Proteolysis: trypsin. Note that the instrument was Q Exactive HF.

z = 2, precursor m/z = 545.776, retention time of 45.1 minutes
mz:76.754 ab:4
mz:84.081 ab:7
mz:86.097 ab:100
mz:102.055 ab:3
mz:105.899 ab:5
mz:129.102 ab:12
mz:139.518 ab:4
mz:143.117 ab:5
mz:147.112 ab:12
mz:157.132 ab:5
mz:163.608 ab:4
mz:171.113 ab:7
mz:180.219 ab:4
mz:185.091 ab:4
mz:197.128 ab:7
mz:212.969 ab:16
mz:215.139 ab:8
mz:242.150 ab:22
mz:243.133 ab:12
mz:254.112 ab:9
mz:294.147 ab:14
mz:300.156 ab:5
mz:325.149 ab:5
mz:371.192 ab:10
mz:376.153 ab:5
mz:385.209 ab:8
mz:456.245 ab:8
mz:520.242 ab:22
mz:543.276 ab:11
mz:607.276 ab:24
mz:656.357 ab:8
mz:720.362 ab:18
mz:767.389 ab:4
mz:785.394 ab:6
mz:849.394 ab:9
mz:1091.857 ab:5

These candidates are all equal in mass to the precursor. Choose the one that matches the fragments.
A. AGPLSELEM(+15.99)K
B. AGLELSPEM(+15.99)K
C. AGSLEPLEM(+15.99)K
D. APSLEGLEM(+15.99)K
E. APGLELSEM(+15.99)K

B fits best.

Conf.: 0.99
Interpreted peaks: immonium K-NH3 84.081 | immonium L/I 86.097 | immonium E 102.055 | y1-H2O 129.102 | internal GL-CO 143.117 | y1 147.112 | internal GL 171.113 | internal SP 185.091 | internal LE-CO 215.139 | b3 242.150 | internal LE 243.133 | y2 294.147 | internal GLE 300.156 | b4 371.192 | y4-CH4SO 456.245 | y4 520.242 | y5-CH4SO 543.276 | y5 607.276 | y6-CH4SO 656.357 | y6 720.362 | y7 849.394